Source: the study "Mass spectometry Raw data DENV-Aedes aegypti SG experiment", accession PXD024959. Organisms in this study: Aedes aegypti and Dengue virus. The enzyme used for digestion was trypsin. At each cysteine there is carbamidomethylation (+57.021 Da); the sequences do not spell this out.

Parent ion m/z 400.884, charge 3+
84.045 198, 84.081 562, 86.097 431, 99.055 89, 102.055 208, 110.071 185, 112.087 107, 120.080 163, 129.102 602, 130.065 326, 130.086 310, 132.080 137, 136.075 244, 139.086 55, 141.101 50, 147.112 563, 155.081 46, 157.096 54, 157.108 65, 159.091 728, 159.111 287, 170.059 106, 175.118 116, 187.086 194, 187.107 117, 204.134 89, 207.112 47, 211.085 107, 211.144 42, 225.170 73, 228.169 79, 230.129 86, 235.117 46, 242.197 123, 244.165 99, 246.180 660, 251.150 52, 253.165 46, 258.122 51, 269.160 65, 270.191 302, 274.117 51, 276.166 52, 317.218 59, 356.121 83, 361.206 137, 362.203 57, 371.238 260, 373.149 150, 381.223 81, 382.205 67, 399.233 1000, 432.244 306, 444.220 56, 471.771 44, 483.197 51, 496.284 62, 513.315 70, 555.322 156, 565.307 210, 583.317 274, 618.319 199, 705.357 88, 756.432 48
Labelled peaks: 84.045 Imm-E-H2O, 84.081 Imm-K-NH3, 86.097 Imm-L/I, 102.055 Imm-E, 112.087 Imm-R-NH3, 129.102 y1-H2O, 130.086 y1-NH3, 147.112 y1, 159.091 Imm-W, 228.169 y2-H2O, 230.129 int. WA-CO, 242.197 a2, 246.180 y2, 253.165 b2-NH3, 258.122 int. WA, 270.191 b2, 274.117 int. SW, 361.206 y3, 371.238 a3, 373.149 int. WAD, 381.223 b3-H2O, 382.205 b3-NH3, 399.233 b3, 432.244 y4, 496.284 b4, 555.322 a5, 565.307 b5-H2O, 583.317 b5, 618.319 y5, 705.357 y6
Suggested sequence: RIEPSWADVK (50%); or RLEPSWADVK (50%)
I/L variants: identical fragment masses.
Observed mass: 1199.630 Da